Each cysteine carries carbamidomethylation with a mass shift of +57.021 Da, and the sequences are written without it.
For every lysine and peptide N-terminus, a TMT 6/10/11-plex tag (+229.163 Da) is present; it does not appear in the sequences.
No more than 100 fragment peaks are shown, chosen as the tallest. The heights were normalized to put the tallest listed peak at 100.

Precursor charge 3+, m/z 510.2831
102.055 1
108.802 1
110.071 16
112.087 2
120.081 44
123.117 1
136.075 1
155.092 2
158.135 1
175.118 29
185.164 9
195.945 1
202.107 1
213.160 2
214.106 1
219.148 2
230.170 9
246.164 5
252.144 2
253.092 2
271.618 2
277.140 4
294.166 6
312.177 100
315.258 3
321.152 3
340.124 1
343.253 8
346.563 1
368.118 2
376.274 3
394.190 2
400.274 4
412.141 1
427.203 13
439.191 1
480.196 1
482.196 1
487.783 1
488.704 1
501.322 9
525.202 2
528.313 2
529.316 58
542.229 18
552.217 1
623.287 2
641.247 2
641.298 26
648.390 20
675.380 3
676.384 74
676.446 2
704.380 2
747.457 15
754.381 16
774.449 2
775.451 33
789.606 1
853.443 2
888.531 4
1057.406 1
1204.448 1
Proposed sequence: IGEFVIVDDHR
Certainty: almost certain
Modified residues: only the fixed ones
Theoretical neutral mass: 1527.8248 Da
Mass error: +1.7 ppm
Explained intensity: 91%
Backbone bonds with an ion: 10 of 10
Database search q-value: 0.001
Neutral mass: 1527.827 Da
Specificity: one end was not made by the enzyme
Fragment annotation:
- Imm-E, 102.055
- Imm-H, 110.071
- Imm-R-NH3, 112.087
- Imm-F, 120.081
- y1, 175.118
- internal VI-CO, 185.164
- internal VI, 213.160
- y3 2+, 214.106
- intact tag, 230.170
- internal DH, 253.092
- y4 2+, 271.618
- y2-H2O, 294.166
- y2, 312.177
- a1, 315.258
- y5 2+, 321.152
- b1, 343.253
- internal DDH, 368.118
- b2, 400.274
- y3, 427.203
- a3, 501.322
- y4-NH3, 525.202
- b3, 529.316
- y4, 542.229
- y5-H2O, 623.287
- y5, 641.298
- a4, 648.390
- b4, 676.384
- a5, 747.457
- y6, 754.381
- b5, 775.451
- y7, 853.443
- b6, 888.531

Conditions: The sample was prepared from Nematostella vectensis. The sample: material: decellularized mesoglea (extracellular matrix). Digestion enzyme: trypsin. Acquired on Q Exactive.